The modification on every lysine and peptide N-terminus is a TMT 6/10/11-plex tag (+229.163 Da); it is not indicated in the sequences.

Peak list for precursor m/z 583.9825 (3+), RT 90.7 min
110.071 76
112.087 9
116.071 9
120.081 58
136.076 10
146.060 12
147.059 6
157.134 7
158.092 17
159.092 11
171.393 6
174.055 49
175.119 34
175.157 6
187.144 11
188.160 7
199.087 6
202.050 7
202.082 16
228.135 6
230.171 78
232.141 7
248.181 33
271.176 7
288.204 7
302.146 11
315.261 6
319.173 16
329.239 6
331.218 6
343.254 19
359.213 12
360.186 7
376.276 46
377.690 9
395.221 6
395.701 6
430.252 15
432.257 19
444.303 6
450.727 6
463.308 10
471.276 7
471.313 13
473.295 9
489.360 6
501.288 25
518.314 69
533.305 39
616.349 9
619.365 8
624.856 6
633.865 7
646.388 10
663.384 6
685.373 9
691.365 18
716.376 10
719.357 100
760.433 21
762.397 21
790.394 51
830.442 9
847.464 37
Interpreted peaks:
y1+ +R	175.119
y2+ +G	232.141
y3+ +S	319.173
y4+ +I	432.257
y5+ +T	533.305
y6+ +L	646.388
y7+ +N	760.433
y8+ +S	847.464
b1+ +E	359.213
b2+ +A	430.252
b3+ +A	501.288
b4+ +W(diox)	719.357
b5+ +A	790.394
y1-NH3+	158.092
y3-NH3+	302.146
y8-NH3+	830.442
a1+	331.218
a3+	473.295
a4+	691.365
a5+	762.397
imm(R-NH3)	112.087
imm(W)	159.092
tag ion	230.171
Assignment: EAAW(diox)AISNLTISGR
Confidence in the match: high, 90%
Calculated mass: 1748.9260 Da
Precursor mass error: -0.2 ppm
Explained intensity: 48%
Neutral mass: 1748.926 Da

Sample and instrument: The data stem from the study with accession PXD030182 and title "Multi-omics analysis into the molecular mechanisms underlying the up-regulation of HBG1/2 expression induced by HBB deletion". The sample was prepared from Homo sapiens. Experimental condition: strain: HUDEP2; material: cells; mixed conditions: wild type and HBB knockout. Enzyme used for proteolysis: trypsin. Acquired on LTQ Orbitrap with HCD.